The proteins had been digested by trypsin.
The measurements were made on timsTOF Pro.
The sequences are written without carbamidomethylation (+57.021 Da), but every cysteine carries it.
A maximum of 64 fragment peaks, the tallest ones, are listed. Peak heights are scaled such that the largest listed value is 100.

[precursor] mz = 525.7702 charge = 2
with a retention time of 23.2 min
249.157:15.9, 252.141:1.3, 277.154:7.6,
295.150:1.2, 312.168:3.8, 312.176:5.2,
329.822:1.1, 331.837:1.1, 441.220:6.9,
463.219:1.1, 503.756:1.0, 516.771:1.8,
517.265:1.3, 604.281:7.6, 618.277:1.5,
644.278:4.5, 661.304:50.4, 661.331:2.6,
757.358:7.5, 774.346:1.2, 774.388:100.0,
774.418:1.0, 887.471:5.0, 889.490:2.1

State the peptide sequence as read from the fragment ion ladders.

The uncharged mass of the precursor at m/z 525.7702 (2+) is 1049.526 Da.

y ladder (C-terminus first), start = water + proton (19.018):
y2 312.176: +293.158 = perhaps H + R (order unknown)
y3 441.220: +129.044 = E
y4 604.281: +163.061 = Y
y5 661.304: +57.023 = G
y6 774.388: +113.084 = L/I
y7 887.471: +113.083 = L/I
The last y ion falls 163.06 short of MH+, which corresponds to Y

These singly charged ions give only part of the sequence: YLLGYE[293.158 Da]. Any L could be I.

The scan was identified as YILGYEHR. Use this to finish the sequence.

Gap 293.158 -> HR (293.160)
Calculated mass 1049.529 Da; observed 1049.526 Da.

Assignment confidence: 99%
Fragment assignments: {"249.157": "a2", "277.154": "b2", "295.150": "y2-17", "312.176": "y2", "441.220": "y3", "463.219": "int(LGYE)", "604.281": "y4", "644.278": "y5-17", "661.304": "y5", "757.358": "y6-17", "774.388": "y6", "887.471": "y7"}